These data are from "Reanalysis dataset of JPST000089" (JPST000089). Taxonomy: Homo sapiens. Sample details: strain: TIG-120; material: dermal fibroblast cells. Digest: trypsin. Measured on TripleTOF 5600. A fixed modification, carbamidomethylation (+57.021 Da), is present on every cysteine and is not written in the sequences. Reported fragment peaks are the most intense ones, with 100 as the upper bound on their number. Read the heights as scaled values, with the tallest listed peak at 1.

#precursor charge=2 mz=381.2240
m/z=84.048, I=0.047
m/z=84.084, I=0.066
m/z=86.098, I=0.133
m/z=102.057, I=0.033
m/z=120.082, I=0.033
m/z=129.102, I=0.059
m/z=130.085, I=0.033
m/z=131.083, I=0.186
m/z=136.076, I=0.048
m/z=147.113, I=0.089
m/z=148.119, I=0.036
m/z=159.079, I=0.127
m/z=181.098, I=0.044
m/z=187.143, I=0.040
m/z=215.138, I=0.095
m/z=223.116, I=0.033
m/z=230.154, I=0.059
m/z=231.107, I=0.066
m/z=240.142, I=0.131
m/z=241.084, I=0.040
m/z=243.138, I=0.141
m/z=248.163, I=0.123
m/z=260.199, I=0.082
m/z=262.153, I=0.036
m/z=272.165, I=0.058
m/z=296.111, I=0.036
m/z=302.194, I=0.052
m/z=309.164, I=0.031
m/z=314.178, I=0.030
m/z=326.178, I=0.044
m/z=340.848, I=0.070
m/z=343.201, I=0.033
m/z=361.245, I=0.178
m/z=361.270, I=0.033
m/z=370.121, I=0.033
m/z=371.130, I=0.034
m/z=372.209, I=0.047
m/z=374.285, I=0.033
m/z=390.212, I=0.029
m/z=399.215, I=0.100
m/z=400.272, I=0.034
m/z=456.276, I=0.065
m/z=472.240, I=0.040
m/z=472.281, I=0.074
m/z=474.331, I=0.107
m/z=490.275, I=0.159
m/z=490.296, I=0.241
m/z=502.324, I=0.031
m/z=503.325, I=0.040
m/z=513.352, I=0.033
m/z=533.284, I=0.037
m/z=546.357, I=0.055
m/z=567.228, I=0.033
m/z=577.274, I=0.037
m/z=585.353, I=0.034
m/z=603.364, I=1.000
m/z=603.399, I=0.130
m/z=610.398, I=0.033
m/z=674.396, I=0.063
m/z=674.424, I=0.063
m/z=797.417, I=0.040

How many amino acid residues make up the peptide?
Peptide length = 7 residues.

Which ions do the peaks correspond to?
y_1 147.11
y_2 248.16
y_3 361.25
y_4 490.30
y_5 603.36
y_5^2 302.19
y_6 674.40
b_2 159.08
b_3 272.17
y_1-18 129.10
y_1-17 130.09
y_2-18 230.15
y_4-18 472.28
y_5-18 585.35
a_2 131.08
int. IE 243.14
imm L/I 86.10
imm E 102.06

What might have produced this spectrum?
SAIELTK (confident)